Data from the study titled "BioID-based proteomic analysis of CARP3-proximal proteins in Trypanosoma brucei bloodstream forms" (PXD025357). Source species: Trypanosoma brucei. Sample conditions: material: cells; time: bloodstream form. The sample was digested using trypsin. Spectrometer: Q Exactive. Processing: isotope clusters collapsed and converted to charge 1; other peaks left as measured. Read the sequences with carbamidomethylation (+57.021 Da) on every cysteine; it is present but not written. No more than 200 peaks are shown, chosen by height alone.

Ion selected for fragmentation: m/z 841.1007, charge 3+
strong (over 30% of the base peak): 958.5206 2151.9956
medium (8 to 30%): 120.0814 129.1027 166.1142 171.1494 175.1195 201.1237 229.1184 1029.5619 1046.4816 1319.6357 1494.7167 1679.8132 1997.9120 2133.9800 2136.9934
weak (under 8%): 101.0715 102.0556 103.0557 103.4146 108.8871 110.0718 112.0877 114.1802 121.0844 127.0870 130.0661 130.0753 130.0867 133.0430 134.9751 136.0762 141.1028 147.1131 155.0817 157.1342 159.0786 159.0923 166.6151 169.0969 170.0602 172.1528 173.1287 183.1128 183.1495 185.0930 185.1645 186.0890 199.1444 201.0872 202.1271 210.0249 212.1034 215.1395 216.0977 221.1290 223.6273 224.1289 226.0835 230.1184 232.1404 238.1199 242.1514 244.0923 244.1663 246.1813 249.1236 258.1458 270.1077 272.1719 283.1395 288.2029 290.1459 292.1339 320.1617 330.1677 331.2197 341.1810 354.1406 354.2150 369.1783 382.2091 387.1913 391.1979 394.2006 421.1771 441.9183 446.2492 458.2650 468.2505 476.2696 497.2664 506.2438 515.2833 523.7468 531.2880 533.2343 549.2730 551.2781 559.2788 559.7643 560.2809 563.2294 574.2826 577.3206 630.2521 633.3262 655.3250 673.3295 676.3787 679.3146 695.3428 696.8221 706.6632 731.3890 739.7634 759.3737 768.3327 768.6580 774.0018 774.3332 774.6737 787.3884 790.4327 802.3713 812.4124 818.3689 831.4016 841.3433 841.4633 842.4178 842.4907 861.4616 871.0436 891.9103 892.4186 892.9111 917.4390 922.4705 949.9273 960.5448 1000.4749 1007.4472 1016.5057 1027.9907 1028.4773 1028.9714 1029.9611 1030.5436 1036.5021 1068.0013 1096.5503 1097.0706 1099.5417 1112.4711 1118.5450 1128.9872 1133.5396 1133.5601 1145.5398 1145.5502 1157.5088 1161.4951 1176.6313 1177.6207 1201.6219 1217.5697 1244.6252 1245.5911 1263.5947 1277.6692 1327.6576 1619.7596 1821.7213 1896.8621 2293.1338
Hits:
* VETGVM[Oxidation]KP[Oxidation]GDVVTFAPANVTTEVK: 0.70
Annotated peaks:
102.0556: immonium E
120.0814: immonium F
121.0844: immonium F iso1
129.1027: y1-H2O
130.0867: y1-NH3
147.1131: y1
201.1237: a2
202.1271: a2 iso1
229.1184: b2
246.1813: y2
258.1458: internal TGV
283.1395: internal PAN
320.1617: internal TFA
330.1677: b3
369.1783: b4-H2O
382.2091: internal PANV
387.1913: b4
458.2650: y4-H2O
468.2505: b5-H2O
476.2696: y4
515.2833: y10(2+)
523.7468: b10(2+)
577.3206: y5
673.3295: b13(2+)
676.3787: y6
790.4327: y7
861.4616: y8
958.5206: y9
1028.4773: b10-H2O
1029.5619: y10
1046.4816: b10
1096.5503: y21(2+)
1145.5502: b11
1176.6313: y11
1244.6252: b12
1277.6692: y12
1327.6576: b13-H2O
2293.1338: y22